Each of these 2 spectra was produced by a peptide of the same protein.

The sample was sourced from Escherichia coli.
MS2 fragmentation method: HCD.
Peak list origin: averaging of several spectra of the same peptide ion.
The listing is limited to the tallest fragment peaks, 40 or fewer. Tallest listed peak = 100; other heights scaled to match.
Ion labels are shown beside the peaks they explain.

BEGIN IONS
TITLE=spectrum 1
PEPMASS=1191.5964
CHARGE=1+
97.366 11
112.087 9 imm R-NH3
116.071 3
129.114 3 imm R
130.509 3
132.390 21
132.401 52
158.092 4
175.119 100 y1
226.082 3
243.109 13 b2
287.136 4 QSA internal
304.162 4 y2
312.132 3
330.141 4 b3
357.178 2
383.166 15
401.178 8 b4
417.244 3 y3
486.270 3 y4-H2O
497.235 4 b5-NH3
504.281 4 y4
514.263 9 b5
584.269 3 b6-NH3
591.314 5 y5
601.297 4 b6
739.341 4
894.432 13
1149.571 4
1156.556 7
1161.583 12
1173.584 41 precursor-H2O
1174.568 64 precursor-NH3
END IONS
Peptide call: NQSALSSSIER [99%]

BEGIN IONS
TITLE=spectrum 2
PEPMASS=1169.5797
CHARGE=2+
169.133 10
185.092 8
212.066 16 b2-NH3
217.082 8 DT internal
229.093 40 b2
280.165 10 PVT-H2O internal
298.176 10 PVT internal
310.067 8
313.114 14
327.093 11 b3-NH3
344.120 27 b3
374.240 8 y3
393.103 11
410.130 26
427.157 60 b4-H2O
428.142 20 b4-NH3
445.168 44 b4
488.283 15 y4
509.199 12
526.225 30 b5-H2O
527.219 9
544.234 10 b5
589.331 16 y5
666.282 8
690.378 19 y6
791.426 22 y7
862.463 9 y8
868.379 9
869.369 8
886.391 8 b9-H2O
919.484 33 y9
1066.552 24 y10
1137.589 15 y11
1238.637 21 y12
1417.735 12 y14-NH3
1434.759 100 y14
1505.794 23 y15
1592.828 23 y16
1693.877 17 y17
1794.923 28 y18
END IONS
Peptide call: NNDTVTTSAPVTAFGATTTNNIK [99%]

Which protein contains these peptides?
Flagellin (fliC, P04949).

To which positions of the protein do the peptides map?
NQSALSSSIER (21-31), NNDTVTTSAPVTAFGATTTNNIK (177-199).

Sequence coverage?
Coverage: 34 of 498 residues, 7%.